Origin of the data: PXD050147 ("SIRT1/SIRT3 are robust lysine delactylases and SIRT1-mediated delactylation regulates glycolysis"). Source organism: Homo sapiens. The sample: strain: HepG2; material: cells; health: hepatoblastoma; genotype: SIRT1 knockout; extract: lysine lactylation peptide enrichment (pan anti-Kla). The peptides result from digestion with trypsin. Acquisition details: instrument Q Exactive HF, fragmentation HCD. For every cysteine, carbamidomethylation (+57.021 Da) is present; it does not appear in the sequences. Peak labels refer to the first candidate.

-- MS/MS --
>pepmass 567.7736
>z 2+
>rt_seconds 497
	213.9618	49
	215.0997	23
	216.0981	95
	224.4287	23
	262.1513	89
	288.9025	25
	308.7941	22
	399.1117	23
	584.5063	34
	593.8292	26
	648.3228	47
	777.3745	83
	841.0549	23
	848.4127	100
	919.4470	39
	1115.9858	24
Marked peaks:
ion	m/z
y7	848.4127
b3	216.0981
y2	262.1513
y6	777.3745
y8	919.4470
Ranking:
#1 SGAAAEK[Lactyl]ADSR (highly likely)
Molecular formula: C44H75N15O20 | Calculated monoisotopic mass: 1133.5313 Da | Backbone bonds with an ion: 4 of 10 | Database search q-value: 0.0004 | Source protein: WD repeat-containing protein 76 (WDR76, Q9H967) | Protein positions: 4-14 | Taxon: Homo sapiens | Precursor neutral mass: 1133.533 Da | Order not shown by the fragments: S1-A3, E6-D9, S10-R11